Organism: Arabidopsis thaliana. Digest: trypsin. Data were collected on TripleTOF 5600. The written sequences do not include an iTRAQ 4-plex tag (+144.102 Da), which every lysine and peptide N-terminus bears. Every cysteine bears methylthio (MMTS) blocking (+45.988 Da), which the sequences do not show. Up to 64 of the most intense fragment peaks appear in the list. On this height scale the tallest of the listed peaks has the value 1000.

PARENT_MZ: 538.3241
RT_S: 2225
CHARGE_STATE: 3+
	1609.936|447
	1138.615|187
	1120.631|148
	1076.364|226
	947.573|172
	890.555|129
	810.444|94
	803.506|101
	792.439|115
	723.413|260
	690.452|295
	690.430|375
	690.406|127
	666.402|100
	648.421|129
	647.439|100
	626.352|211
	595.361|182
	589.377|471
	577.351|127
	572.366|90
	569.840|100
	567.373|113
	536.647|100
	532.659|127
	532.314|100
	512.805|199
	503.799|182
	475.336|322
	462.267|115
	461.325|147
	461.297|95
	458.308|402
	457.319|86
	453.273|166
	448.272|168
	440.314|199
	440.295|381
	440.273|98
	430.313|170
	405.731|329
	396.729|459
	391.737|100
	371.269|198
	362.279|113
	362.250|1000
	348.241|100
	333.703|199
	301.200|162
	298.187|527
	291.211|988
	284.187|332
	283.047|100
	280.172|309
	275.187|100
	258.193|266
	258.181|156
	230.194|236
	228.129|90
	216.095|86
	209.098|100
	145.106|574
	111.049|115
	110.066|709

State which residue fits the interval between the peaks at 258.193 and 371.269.
The gap comes to 113.076. The residue that fits is leucine or isoleucine (L/I), residue mass 113.084.

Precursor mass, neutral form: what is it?
With 1.00728 as the proton mass, (m/z − 1.00728) × 3 = 1611.950 Da.

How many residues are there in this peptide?
The peptide has 13 residues.

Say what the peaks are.
* 216.095 = int(TN)
* 230.194 = a1
* 258.193 = b1
* 291.211 = y1
* 298.187 = b4^2
* 333.703 = b5^2
* 362.250 = y2
* 371.269 = b2
* 396.729 = b7-H2O^2
* 405.731 = b7^2
* 430.313 = a3
* 440.295 = b3-H2O
* 453.273 = b8-H2O^2
* 457.319 = y3-H2O
* 458.308 = b3
* 462.267 = b8^2
* 475.336 = y3
* 503.799 = b9-H2O^2
* 512.805 = b9^2
* 532.314 = precursor-H2O^3
* 532.659 = precursor-NH3^3
* 567.373 = a4
* 577.351 = b4-H2O
* 589.377 = y4
* 595.361 = b4
* 626.352 = b11^2
* 666.402 = b5
* 690.430 = y5
* 723.413 = b6
* 792.439 = b7-H2O
* 803.506 = y6
* 810.444 = b7
* 890.555 = y7
* 947.573 = y8
* 1120.631 = b10-H2O
* 1138.615 = b10

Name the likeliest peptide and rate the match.
LISHAGSLTNLAK (prob. 99%)

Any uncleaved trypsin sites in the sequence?
No site was missed.

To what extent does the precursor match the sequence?
By calculation the m/z is 538.3257, which means an error of -2.9 ppm.